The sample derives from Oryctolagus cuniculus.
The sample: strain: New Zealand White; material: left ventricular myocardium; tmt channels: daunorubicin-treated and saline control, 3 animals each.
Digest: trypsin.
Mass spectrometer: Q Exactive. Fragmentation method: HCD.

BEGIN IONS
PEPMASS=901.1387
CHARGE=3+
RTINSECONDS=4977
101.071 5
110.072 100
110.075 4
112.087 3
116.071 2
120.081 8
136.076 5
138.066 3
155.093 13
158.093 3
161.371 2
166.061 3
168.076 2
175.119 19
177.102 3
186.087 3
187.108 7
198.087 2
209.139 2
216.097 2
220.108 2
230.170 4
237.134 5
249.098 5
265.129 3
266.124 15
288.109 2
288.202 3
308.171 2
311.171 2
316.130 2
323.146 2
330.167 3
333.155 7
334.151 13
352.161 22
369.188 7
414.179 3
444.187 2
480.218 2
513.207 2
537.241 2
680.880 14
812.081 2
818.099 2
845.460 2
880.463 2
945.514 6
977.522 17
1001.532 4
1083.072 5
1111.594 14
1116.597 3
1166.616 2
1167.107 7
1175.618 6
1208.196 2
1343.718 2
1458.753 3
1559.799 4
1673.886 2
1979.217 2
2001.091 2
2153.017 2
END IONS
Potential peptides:
- DVHQGFQSLLTDLNRPGMQYLLR: 90%
PTMs: none; Elemental formula: C119H189N35O35S; Monoisotopic mass: 2700.3806 Da; Bond coverage: 10 of 22; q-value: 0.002; Source protein: Serpin family B member 9 (SERPINB9, G1SN70); Residues: 65-87; Organism: Oryctolagus cuniculus; Observed mass: 2700.394 Da; Residues the ladder does not order: D1-H3, F6-Q7, S8-L9, L10-D12, L13-R15, G17-L21
Matched peaks: immonium Q 101.071, immonium H 110.072, immonium R-NH3 112.087, immonium F 120.081, immonium Y 136.076, y1-NH3 158.093, y1 175.119, internal QG 186.087, a2 187.108, internal QS-H2O 198.087, internal VH-CO 209.139, internal QS 216.097, internal VH 237.134, internal HQ 266.124, y2 288.202, internal HQG 323.146, internal LTD 330.167, internal QGF 333.155, b3-H2O 334.151, b3 352.161, internal PGMQ 414.179, b4 480.218, b5 537.241, y11²⁺ 680.880, y14²⁺ 845.460, y7 880.463, y16²⁺ 945.514, y8 977.522, y18²⁺ 1083.072, y19²⁺ 1111.594, y9-NH3 1116.597, y20-H2O²⁺ 1166.616, y20-NH3²⁺ 1167.107, y20²⁺ 1175.618, y11-NH3 1343.718, y12-NH3 1458.753, y13-NH3 1559.799